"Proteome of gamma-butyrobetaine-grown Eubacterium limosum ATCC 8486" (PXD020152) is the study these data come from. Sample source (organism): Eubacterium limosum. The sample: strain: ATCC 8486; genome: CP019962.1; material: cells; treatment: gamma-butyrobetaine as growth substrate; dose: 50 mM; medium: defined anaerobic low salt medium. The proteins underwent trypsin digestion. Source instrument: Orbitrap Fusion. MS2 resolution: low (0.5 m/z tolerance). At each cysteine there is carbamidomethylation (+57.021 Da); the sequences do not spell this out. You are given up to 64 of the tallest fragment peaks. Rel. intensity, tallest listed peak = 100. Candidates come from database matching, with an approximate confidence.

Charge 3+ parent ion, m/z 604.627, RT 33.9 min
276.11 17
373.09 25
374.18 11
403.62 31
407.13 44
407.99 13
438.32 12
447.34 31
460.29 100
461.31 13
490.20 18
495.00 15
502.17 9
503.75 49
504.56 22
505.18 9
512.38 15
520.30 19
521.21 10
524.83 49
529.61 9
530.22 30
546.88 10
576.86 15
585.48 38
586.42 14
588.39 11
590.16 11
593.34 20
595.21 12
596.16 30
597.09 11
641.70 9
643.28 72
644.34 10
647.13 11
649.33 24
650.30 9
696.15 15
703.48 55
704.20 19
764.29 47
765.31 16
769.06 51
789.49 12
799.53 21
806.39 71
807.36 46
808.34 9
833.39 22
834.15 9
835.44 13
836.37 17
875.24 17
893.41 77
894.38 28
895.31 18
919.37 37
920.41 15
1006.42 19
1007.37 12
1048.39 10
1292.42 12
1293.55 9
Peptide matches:
* ITEGEIYIEDELMEK [99%]
Modified residues: none
Calculated mass: 1810.8546 Da
Cleavages seen: 11 of 14
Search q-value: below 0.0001
Order not shown by the fragments: I1-T2, E3-E5
Peak annotations: y(2) = 276.11, b(7)(2+) = 403.62, y(3) = 407.13, y(3) M+1 = 407.99, y(7)-H2O(2+) = 438.32, y(7)(2+) = 447.34, b(8)(2+) = 460.29, y(4)-H2O or a(5) = 502.17, y(8)(2+) = 503.75, y(4) = 520.30, b(9)(2+) = 524.83, b(5) = 530.22, y(9)(2+) = 585.48, y(10)(2+) = 641.70, b(6) = 643.28, b(6) M+1 = 644.34, y(5) = 649.33, y(5) M+1 = 650.30, b(12)(2+) = 703.48, y(6) = 764.29, y(6) M+1 = 765.31, b(13)(2+) = 769.06, y(13)(2+) = 799.53, b(7) = 806.39, b(7) M+1 = 807.36, b(14)(2+) = 833.39, y(7) = 893.41, y(7) M+1 = 894.38, b(8) = 919.37, b(8) M+1 = 920.41, y(8) = 1006.42, y(8) M+1 = 1007.37, b(9) = 1048.39, b(11) = 1292.42, b(11) M+1 = 1293.55